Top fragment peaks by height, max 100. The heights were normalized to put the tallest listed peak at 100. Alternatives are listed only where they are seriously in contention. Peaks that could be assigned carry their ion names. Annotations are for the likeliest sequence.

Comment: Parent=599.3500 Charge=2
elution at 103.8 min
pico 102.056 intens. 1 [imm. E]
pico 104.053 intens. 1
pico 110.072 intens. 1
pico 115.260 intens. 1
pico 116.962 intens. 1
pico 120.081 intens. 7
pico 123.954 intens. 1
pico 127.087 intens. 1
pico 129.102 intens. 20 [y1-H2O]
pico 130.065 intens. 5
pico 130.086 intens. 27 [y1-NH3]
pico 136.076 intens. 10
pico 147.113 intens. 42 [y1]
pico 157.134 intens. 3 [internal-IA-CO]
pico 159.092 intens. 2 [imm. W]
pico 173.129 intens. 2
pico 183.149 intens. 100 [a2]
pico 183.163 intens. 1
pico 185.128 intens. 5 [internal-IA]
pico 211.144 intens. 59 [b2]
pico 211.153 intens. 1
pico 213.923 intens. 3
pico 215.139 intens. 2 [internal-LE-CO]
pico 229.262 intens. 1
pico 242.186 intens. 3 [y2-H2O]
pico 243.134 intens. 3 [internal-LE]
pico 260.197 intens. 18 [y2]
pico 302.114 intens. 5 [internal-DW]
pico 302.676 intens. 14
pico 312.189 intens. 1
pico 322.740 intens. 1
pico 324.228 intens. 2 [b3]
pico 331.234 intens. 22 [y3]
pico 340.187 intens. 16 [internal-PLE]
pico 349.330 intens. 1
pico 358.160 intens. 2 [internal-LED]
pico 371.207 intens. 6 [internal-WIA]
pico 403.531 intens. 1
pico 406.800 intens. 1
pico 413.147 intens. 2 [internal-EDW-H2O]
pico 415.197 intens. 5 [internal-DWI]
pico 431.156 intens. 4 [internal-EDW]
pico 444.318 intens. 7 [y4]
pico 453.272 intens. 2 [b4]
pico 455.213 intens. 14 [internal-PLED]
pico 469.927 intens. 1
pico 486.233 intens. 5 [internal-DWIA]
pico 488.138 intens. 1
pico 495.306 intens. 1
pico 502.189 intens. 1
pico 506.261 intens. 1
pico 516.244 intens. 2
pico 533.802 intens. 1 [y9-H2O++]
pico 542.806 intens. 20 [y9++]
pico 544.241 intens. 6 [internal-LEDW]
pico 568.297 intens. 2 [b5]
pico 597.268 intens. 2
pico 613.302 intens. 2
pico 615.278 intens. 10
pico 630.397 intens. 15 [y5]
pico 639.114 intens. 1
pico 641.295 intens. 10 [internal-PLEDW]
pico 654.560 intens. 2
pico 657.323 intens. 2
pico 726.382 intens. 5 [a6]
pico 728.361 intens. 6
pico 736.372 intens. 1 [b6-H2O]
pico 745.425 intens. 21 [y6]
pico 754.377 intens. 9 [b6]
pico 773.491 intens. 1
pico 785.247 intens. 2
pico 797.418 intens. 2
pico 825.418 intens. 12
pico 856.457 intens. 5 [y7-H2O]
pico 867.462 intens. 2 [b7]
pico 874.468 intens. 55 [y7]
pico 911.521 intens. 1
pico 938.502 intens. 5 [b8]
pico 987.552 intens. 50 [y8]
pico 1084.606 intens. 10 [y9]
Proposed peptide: LPLEDWIAIK
How sure: very high, 99%
Mods: none; Elemental formula: C58H92N12O15; Explained intensity: 84%; Bond coverage: 9 of 9; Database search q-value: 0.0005; Precursor neutral mass: 1196.685 Da; Stretches of unproven order: none

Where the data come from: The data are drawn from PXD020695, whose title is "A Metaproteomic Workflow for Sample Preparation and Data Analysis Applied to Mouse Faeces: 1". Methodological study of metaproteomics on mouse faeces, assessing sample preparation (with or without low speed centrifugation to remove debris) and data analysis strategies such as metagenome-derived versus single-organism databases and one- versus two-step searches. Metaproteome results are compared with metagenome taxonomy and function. Faecal microbial cells extracted in phosphate/Tween buffer, SDS lysis with bead beating, acetone/methanol precipitation, LysC/trypsin digestion, C18 StageTips; EASY-nLC 1200 with 20 cm C18 column, 113 min gradient, Q Exactive HF top-12 DDA with HCD. Sample conditions: organism: mouse gut metagenome; material: faeces. The protein sample was treated with trypsin for digestion. For these measurements the instrument was Q Exactive HF and fragmentation was done by HCD.